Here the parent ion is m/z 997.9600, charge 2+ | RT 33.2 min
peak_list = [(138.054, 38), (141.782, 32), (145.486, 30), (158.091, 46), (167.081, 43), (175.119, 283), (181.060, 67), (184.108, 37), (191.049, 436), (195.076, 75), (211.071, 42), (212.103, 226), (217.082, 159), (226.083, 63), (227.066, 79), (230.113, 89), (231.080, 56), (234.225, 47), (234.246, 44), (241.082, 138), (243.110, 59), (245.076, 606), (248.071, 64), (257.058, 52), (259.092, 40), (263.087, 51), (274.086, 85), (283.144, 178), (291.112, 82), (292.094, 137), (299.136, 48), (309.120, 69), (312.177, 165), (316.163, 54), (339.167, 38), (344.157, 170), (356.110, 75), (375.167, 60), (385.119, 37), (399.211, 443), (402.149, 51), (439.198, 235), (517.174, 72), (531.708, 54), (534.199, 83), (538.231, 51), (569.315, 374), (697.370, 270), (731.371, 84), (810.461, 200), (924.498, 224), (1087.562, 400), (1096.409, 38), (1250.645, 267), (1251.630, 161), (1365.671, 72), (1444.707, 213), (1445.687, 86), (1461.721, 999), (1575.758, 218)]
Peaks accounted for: 1461.721: y12; 399.211: y3; 191.049: b1; 1087.562: y9; 569.315: y5; 175.119: y1; 697.370: y6; 1250.645: y10; 212.103: int. NP; 924.498: y8; 1575.758: y13; 1444.707: y12-NH3; 810.461: y7; 344.157: int. TQN; 312.177: y2; 292.094: b2; 230.113: int. TQ; 274.086: b2-H2O; 731.371: y12^2+; 534.199: b4; 517.174: b4-NH3; 375.167: int. PNY; 243.110: int. QN; 538.231: int. PNYY; 402.149: b3-H2O; 158.091: y1-NH3; 184.108: int. NP-CO
Hits:
* [Carbamyl]-M[Oxidation]TQNPNYYNLQGISHR: very strong, 99%
Formula: C84H127N27O28S
Theoretical neutral mass: 1993.9065 Da
Intensity explained: 66%
Bond coverage: 13 of 15
Taxon: Homo sapiens
Precursor neutral mass: 1993.905 Da

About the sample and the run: Sample: Homo sapiens. Experimental condition: material: lung tissue; clinical group: lung squamous cell carcinoma tumor; method: label-free LC-MS/MS, Q Exactive, basic reversed-phase fractionation; fraction: bRPLC fraction 09. Proteins were proteolysed with trypsin. Precursor fragmentation: HCD.